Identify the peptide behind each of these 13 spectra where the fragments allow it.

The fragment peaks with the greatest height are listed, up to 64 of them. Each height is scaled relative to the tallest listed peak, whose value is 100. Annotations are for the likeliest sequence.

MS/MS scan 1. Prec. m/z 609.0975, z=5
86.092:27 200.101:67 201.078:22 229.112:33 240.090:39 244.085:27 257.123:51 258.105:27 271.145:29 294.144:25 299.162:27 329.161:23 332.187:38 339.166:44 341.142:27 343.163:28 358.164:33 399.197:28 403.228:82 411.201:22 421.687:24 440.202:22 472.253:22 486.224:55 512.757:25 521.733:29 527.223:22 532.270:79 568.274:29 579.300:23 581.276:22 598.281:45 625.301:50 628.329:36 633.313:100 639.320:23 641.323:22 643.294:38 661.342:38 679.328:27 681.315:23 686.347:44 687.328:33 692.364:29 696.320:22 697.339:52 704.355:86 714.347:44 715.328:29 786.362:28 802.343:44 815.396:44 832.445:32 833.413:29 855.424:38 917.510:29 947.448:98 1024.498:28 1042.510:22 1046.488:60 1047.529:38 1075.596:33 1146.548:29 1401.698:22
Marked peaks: 332.187 is y3 +GQK | 403.228 is y4 +A | 532.270 is y5 +E | 633.313 is y6 +T | 704.355 is y7 +A | 947.448 is y9 +DQ | 1046.488 is y10 +V | 1401.698 is y13 +QQV | 257.123 is b2 +QQ | 643.294 is b6 | 714.347 is b7 +A | 686.347 is y7-H2O | 687.328 is y7-NH3 | 815.396 is y8-NH3 | 628.329 is y12-H2O 2+ | 339.166 is b3-NH3 | 625.301 is b6-H2O | 696.320 is b7-H2O | 200.101 is internal AAG | 258.105 is internal EAG | 399.197 is internal AAQQ
Putative IDs:
1. QQVEGTAQEAVSAAGAAAQQVVDQATEAGQK (highly likely, 90%)

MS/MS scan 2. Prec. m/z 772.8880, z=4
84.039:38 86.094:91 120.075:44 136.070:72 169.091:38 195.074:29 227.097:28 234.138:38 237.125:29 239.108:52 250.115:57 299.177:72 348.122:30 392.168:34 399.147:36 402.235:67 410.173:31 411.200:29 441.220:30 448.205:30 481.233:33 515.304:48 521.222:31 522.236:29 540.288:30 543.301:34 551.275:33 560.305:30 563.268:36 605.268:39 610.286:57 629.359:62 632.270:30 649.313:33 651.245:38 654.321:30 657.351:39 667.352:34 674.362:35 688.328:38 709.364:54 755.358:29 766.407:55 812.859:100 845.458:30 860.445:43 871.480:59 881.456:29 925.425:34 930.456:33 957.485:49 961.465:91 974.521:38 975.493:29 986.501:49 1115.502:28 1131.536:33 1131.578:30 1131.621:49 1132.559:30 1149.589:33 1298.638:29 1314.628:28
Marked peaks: 402.235 is y4 | 629.359 is y6 +NL | 871.480 is y8 +LE | 986.501 is y9 +D | 1149.589 is y10 +Y | 667.352 is b6 | 766.407 is b7 +V | 1131.578 is y10-H2O | 1132.559 is y10-NH3 | 86.094 is L/I immonium
Putative IDs:
1. VYGSFLVNPESGYNVSLLYDLENLPASK (highly likely, 90%)

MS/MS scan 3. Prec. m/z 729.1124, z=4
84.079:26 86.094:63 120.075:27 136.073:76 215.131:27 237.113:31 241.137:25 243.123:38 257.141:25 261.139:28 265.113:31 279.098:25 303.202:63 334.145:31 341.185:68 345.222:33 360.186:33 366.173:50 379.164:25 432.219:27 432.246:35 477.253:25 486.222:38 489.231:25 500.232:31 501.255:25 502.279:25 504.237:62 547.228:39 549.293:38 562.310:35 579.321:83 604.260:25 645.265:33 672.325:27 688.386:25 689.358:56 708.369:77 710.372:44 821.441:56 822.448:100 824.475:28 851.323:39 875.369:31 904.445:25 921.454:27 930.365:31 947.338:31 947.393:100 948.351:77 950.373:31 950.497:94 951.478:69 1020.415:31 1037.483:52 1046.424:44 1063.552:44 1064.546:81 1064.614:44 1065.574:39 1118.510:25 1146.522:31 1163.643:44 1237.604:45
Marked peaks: 303.202 is y3 +GVK | 432.246 is y4 +E | 579.321 is y5 +F | 708.369 is y6 +E | 821.441 is y7 +L | 950.497 is y8 +E | 1063.552 is y9 +L | 341.185 is b4-H2O | 504.237 is b5-H2O | 86.094 is L/I immonium
Putative IDs:
1. GTVTYIAPPGNYDTSDVVLELEFEGVK (highly likely, 90%)

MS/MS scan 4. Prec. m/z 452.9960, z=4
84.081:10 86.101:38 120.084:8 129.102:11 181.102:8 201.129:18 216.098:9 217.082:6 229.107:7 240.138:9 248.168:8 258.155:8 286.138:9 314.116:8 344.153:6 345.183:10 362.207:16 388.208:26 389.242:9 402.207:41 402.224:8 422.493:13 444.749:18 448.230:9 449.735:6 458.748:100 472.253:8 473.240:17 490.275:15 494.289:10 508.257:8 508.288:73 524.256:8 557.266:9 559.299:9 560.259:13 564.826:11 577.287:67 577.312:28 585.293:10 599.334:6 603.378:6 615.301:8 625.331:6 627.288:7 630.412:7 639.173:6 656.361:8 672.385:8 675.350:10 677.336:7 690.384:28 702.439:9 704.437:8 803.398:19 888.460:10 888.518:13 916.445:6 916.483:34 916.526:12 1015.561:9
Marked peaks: 181.102 is y2 2+ +WR | 803.398 is y6 | 402.207 is y6 2+ | 916.483 is y7 +L | 458.748 is y7 2+ | 675.350 is b11 2+ | 344.153 is y5-NH3 2+ | 449.735 is y7-H2O 2+ | 84.081 is K-NH3 immonium
Putative IDs:
1. KHQKELELVEDVWR (more likely than not, 80%)

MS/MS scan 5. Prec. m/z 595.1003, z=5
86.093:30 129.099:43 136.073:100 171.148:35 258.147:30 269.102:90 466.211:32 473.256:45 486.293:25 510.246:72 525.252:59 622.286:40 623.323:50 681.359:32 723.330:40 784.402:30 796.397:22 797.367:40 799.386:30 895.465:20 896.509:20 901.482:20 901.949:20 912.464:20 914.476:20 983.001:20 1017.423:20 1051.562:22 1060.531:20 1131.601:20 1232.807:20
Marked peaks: 681.359 is y6 | 796.397 is y7 +D | 895.465 is y8 +V | 269.102 is b2 +MH | 510.246 is b5 +AGL | 623.323 is b6 +I | 258.147 is y2-NH3 | 136.073 is Y immonium
Putative IDs:
1. MHAGLIDAIKPFLDYYDLVDGVSYQK (about even, 60%)

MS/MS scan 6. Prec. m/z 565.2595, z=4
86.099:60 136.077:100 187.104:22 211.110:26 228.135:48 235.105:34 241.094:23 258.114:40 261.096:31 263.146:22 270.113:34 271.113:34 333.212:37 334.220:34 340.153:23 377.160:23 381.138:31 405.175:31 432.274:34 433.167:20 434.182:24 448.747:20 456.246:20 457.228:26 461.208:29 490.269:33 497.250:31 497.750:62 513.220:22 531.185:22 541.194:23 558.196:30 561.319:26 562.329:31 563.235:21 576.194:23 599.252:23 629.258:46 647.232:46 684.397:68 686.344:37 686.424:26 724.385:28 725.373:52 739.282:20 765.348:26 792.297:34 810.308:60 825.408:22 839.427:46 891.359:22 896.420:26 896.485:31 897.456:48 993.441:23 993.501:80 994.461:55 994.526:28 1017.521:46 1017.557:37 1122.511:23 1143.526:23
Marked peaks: 333.212 is y3 +SVK | 432.274 is y4 +V | 561.319 is y5 +E | 724.385 is y6 +Y | 839.427 is y7 +D | 896.420 is y8 +G | 993.501 is y9 +P | 497.250 is y9 2+ | 1122.511 is y10 +E | 647.232 is b7 | 810.308 is b8 +Y | 558.196 is b6-H2O | 792.297 is b8-H2O | 891.359 is b9-H2O | 228.135 is internal GVA | 433.167 is internal PGDY | 456.246 is internal VVQE | 136.077 is Y immonium
Putative IDs:
1. DGSC[Carbamidomethyl]GVAYVVQEPGDYEVSVK (almost certain, 99%)

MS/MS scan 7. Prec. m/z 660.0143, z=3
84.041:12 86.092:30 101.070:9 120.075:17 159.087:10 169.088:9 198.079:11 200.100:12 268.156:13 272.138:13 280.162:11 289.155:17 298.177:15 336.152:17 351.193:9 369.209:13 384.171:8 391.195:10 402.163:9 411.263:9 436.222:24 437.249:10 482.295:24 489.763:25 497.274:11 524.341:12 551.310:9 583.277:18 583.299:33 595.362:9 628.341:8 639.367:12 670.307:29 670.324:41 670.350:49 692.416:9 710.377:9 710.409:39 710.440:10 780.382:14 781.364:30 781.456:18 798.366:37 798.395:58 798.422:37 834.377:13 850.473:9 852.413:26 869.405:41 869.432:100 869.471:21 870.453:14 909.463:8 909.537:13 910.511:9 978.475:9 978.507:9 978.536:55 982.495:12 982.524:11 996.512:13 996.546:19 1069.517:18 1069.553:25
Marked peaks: 436.222 is y3 +FNR | 583.299 is y4 +F | 670.324 is y5 +S | 798.395 is y6 +Q | 869.432 is y7 +A | 982.524 is y8 +L | 1069.553 is y9 +S | 369.209 is b4 | 482.295 is b5 +L | 710.409 is b7 +LD | 781.456 is b8 +A | 996.546 is b10 +QS | 272.138 is y2-NH3 | 780.382 is y6-H2O | 781.364 is y6-NH3 | 852.413 is y7-NH3 | 978.536 is b10-H2O | 298.177 is internal PVT | 402.163 is internal DAQS | 411.263 is internal PVTL | 101.070 is Q immonium
Putative IDs:
1. APVTLLDAQSLAQSFFNR (almost certain, 99%)

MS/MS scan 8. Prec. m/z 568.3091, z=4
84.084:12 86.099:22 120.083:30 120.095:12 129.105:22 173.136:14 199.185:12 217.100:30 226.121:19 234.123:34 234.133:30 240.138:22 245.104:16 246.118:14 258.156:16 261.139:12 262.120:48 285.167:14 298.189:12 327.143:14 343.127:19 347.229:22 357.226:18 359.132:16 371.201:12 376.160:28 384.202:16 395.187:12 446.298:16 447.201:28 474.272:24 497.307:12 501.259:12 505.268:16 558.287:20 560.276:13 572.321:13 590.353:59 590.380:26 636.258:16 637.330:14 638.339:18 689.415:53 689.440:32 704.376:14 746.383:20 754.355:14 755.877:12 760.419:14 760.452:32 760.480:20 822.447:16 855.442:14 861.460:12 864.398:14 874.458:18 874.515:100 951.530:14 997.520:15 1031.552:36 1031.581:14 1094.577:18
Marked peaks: 347.229 is y3 +SIK | 689.415 is y6 +QIT | 760.452 is y7 +A | 874.515 is y8 +N | 951.530 is y17 2+ | 240.138 is b2 +[Gln->pyro-Glu]-QK | 755.877 is b13 2+ | 855.442 is b15 2+ +AQ | 997.520 is b18-NH3 2+ | 86.099 is L/I immonium
Putative IDs:
1. [Gln->pyro-Glu]-QKELMENTRLGLNAQITSIK (highly likely, 90%)

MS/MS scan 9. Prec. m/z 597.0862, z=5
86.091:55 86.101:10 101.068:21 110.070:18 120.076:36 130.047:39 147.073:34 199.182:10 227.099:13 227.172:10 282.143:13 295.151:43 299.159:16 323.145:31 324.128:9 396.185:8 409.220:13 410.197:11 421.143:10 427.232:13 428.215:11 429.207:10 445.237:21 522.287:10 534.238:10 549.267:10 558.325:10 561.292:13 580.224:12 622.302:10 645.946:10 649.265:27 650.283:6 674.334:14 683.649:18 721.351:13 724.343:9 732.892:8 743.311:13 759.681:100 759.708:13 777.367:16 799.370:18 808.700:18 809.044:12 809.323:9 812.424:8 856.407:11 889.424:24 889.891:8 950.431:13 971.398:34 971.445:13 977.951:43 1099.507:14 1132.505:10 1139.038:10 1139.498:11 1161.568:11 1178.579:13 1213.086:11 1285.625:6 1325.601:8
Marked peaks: 445.237 is y4 | 558.325 is y5 +L | 323.145 is b4 | 580.224 is b6 +PC[Carbamidomethyl] | 971.398 is b9 +YLD | 1099.507 is b10 +K | 1325.601 is b12 +PE | 645.946 is b17 3+ | 683.649 is b18 3+ +L | 721.351 is b19 3+ +L | 1139.038 is b20 2+ +D | 759.681 is b20 3+ | 808.700 is b21 3+ +F | 428.215 is y4-NH3 | 295.151 is a4 | 409.220 is internal HTGL | 534.238 is internal PC[Carbamidomethyl]YL | 649.265 is internal PC[Carbamidomethyl]YLD | 110.070 is H immonium
Putative IDs:
1. GAGHPC[Carbamidomethyl]YLDKPEEWHTGLLDFLQGLQ (highly likely, 90%)

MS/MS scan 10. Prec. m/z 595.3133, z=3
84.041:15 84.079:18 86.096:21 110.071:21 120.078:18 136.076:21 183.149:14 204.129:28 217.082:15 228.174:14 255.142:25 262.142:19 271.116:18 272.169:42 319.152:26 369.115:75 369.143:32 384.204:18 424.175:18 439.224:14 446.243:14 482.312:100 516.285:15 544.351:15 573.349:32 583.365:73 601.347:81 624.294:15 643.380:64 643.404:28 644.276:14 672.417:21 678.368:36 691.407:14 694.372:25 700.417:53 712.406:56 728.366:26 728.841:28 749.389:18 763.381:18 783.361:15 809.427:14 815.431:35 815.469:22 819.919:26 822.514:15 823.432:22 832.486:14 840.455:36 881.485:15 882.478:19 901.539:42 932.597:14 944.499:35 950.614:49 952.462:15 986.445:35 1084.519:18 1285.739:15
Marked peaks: 272.169 is y2 +PR | 482.312 is y4 +PL | 583.365 is y5 +T | 712.406 is y6 +E | 840.455 is y7 +Q | 1084.519 is y9 +DE | 601.347 is b5 | 700.417 is b6 +V | 815.431 is b7 +D | 944.499 is b8 +E | 255.142 is y2-NH3 | 823.432 is y7-NH3 | 952.462 is y8-NH3 | 573.349 is a5 | 672.417 is a6 | 86.096 is L/I immonium | 136.076 is Y immonium
Putative IDs:
1. RLYPAVDEQETPLPR (almost certain, 99%)

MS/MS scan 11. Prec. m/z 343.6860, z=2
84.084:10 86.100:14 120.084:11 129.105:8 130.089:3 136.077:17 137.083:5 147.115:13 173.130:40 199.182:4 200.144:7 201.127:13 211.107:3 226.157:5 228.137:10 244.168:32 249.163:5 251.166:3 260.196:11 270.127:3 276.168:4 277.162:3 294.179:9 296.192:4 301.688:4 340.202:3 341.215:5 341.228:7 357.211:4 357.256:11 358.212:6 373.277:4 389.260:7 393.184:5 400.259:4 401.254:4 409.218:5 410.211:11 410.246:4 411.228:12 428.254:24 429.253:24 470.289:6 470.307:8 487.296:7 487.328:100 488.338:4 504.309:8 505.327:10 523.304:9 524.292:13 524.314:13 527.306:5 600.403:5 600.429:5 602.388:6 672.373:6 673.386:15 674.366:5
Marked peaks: 147.115 is y1 +K | 358.212 is y4 +PGG | 429.253 is y5 +A | 130.089 is y1-NH3
Putative IDs:
1. AWAPGGK (highly likely, 90%)

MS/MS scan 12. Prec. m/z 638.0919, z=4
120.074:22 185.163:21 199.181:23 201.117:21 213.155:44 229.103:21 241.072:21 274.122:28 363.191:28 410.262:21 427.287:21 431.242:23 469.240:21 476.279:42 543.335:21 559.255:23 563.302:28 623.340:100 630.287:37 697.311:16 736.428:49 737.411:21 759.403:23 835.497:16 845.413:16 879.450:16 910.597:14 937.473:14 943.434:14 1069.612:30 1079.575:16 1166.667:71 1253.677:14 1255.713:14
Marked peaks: 363.191 is y3 +STR | 476.279 is y4 +L | 623.340 is y5 +F | 736.428 is y6 +I | 835.497 is y7 +V | 1253.677 is y11 | 213.155 is b2 +VL | 427.287 is b4 +IT | 185.163 is a2
Putative IDs:
1. VLITLGDQDIDLSPSFVIFLSTR (highly likely, 90%)

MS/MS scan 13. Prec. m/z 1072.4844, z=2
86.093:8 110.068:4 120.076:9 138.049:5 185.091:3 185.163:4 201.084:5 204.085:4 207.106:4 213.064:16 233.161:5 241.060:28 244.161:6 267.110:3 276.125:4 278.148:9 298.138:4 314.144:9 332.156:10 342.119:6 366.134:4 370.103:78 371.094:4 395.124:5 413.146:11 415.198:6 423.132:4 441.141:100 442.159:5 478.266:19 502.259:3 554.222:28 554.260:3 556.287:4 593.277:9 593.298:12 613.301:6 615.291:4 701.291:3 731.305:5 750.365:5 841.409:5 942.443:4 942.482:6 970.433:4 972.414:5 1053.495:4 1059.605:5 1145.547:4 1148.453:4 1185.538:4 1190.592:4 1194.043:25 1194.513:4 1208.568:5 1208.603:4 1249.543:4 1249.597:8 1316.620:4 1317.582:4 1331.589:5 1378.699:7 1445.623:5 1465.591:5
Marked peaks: 841.409 is y7 | 1331.589 is y12 | 1445.623 is y13 +N | 185.091 is b2 +SP | 970.433 is b10-NH3
Putative IDs:
1. SPGFPVNNSSSDNAQNFSFK (about even, 60%)

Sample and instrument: The sample derives from Homo sapiens. Proteolytic enzyme: trypsin. Acquisition instrument: TripleTOF 5600.